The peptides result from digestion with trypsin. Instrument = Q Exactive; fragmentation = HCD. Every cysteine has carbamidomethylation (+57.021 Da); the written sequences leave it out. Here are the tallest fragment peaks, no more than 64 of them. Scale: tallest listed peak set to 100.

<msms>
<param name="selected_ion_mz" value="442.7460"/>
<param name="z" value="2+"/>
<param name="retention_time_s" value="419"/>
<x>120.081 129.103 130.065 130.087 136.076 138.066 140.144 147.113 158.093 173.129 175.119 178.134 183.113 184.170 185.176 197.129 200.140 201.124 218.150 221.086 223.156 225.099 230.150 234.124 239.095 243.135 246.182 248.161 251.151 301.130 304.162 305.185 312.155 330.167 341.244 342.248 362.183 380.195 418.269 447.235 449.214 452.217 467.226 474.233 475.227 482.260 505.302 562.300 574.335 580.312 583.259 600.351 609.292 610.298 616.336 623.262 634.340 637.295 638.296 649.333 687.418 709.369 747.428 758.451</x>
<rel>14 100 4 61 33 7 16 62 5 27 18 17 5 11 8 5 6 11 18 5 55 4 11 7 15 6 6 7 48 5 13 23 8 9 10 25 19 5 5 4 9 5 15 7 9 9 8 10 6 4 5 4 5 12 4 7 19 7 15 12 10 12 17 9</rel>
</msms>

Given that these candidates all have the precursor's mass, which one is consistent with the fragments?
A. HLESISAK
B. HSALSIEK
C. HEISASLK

Choice A, HLESISAK. Matched b and y ions: 11 for A, 3 for B and 6 for C.

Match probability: 0.99
Fragment assignments: {"129.103": "y1-H2O", "130.087": "y1-NH3", "147.113": "y1", "200.140": "y2-H2O", "201.124": "y2-NH3", "218.150": "y2", "223.156": "a2", "243.135": "internal-LE", "251.151": "b2", "305.185": "y3", "312.155": "internal-LES-H2O", "330.167": "internal-LES", "362.183": "b3-H2O", "380.195": "b3", "418.269": "y4", "449.214": "b4-H2O", "467.226": "b4", "505.302": "y5", "562.300": "b5-H2O", "580.312": "b5", "616.336": "y6-H2O", "634.340": "y6", "649.333": "b6-H2O", "747.428": "y7"}